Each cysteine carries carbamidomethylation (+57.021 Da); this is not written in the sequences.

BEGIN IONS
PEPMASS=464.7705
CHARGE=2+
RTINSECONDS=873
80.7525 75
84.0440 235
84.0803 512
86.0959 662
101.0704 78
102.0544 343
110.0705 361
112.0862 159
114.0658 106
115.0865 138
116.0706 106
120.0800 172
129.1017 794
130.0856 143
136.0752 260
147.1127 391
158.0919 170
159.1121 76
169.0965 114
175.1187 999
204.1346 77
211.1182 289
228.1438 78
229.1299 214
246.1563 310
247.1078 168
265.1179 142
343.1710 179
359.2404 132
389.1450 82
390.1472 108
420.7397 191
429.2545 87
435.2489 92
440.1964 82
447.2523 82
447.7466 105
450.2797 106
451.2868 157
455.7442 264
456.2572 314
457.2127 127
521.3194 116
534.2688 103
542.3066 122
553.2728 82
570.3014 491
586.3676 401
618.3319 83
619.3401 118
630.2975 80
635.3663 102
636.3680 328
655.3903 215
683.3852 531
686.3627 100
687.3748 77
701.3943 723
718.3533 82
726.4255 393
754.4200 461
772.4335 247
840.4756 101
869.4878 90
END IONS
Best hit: ARDNLIAR
Certainty: near certain
Modifications: none | Mass error: +1.5 ppm | Intensity explained: 52% | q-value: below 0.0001 | Protein's organism: Toxoplasma gondii | Neutral mass: 927.526 Da | Residues the ladder does not order: none
Fragment matches: 86.0959 = imm L/I | 112.0862 = imm R-NH3 | 158.0919 = y1-NH3 | 175.1187 = y1 | 211.1182 = b2-NH3 | 228.1438 = b2 | 229.1299 = y2-NH3 | 246.1563 = y2 | 343.1710 = b3 | 359.2404 = y3 | 420.7397 = y7-NH3(2+) | 429.2545 = y7(2+) | 456.2572 = precursor-NH3(2+) | 457.2127 = b4 | 542.3066 = a5 | 553.2728 = b5-NH3 | 570.3014 = b5 | 586.3676 = y5 | 655.3903 = a6 | 683.3852 = b6 | 701.3943 = y6 | 726.4255 = a7 | 754.4200 = b7 | 840.4756 = y7-NH3

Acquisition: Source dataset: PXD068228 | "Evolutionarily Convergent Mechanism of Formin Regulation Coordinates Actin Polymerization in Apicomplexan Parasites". Species of origin: Toxoplasma gondii ME49. Sample conditions: strain: ME49; extract: in-gel tryptic digest. The digestion used trypsin. Acquired on Orbitrap Eclipse.